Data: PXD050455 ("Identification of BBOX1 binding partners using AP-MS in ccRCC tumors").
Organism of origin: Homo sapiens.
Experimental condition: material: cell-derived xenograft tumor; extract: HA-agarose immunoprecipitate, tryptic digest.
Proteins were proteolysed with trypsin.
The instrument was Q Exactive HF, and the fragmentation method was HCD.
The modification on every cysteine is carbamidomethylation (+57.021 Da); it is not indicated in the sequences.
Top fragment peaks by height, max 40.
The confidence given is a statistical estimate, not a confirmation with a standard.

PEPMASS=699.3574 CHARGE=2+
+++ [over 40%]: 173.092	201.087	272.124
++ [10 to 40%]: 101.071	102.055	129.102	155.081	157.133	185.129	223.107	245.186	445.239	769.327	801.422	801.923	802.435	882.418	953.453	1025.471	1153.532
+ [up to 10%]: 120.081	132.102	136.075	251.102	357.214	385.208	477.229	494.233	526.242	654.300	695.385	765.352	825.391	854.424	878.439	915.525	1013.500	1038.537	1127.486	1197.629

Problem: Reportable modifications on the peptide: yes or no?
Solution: Yes. On the peptide: oxidation on M10.

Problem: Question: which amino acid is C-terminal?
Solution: It is leucine or isoleucine (L/I).

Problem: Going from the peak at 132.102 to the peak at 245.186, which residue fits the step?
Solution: Gap 113.084: leucine or isoleucine (L/I), residue mass 113.084.

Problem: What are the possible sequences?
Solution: {"AEALDGAHLM(ox)QIL": "secure, 99%"}

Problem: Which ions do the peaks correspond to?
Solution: 132.102 = y1, 245.186 = y2, 1013.500 = y9, 1197.629 = y11, 201.087 = b2, 272.124 = b3, 385.208 = b4, 765.352 = b8, 878.439 = b9, 1025.471 = b10, 1153.532 = b11, 173.092 = a2, 357.214 = a4, 157.133 = internal-AL-CO, 185.129 = internal-AL, 526.242 = internal-HLM(ox)Q, 101.071 = Imm-Q, 102.055 = Imm-E

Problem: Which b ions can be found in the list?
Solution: b2, b3, b4, b8, b9, b10 and b11.

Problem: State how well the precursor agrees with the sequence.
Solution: The m/z calculates to 699.3583, so the error is -1.3 ppm.

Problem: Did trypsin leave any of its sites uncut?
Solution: Zero.

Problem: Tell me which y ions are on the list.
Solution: y1, y2, y9 and y11.